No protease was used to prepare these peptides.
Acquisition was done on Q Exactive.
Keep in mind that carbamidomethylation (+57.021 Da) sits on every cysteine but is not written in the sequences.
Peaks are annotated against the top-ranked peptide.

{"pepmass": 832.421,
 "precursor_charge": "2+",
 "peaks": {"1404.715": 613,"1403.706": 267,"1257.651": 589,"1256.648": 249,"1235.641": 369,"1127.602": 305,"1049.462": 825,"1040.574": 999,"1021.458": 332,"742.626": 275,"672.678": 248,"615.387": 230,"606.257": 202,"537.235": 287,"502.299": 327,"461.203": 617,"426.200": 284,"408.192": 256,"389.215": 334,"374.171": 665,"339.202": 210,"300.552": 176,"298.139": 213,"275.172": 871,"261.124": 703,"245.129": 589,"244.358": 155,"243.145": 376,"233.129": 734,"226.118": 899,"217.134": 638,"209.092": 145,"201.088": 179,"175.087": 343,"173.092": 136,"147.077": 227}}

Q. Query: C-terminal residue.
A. Q, that is, glutamine.

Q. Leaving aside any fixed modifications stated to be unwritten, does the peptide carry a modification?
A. None to report.

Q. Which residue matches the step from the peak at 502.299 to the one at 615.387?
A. The gap comes to 113.088. The residue that fits is leucine or isoleucine (L/I), residue mass 113.084.

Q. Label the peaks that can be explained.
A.
m/z 147.077: y1
m/z 275.172: y2
m/z 389.215: y3
m/z 502.299: y4
m/z 615.387: y5
m/z 1040.574: y9
m/z 1127.602: y10
m/z 1256.648: y11
m/z 1403.706: y12
m/z 261.124: b2
m/z 408.192: b3
m/z 537.235: b4
m/z 1049.462: b9
m/z 606.257: b5-H2O
m/z 233.129: a2
m/z 1021.458: a9
m/z 173.092: int(EA-CO)
m/z 201.088: int(EA)
m/z 217.134: int(PF-CO)
m/z 243.145: int(NK)
m/z 245.129: int(PF)
m/z 298.139: int(PEA)
m/z 374.171: int(PFE)
m/z 426.200: int(PEAQ)
m/z 461.203: int(PFES)

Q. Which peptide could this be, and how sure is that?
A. YPFESPEAQLLNKQ 99%

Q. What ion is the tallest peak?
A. It is y9 at m/z 1040.574: the last 9 residues (PEAQLLNKQ), charge 1+.

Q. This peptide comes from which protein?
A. Ribonucleoside-diphosphate reductase large subunit (Rrm1, P07742, Mus musculus), residues 517 to 530.